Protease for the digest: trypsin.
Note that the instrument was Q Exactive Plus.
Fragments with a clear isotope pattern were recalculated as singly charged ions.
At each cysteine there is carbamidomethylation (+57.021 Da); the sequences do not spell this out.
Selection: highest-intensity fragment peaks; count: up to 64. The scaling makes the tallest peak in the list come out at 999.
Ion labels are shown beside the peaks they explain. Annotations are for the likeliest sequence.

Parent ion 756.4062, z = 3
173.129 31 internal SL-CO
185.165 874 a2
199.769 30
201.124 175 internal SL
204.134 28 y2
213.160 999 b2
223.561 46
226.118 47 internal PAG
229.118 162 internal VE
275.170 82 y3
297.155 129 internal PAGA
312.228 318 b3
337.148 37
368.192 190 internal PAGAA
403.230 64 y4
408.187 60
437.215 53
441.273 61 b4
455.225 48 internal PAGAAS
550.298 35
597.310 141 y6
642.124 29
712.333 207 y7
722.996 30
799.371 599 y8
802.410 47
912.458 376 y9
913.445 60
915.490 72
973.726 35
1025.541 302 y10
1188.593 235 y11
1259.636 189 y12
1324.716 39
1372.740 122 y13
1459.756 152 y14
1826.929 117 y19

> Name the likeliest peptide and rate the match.
LVVEPAGAASLAYLLSN(deam)GHQAGK
P(correct): 99%

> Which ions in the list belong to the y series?
y2, y3, y4, y6, y7, y8, y9, y10, y11, y12, y13, y14 and y19.

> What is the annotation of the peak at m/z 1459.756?
The signal at m/z 1459.756 is annotated y14: the last 14 residues (SLAYLLSNGHQAGK), charge 1+.

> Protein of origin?
threonine ammonia-lyase (ilvA, A0A060HEX9), residues 286 to 308.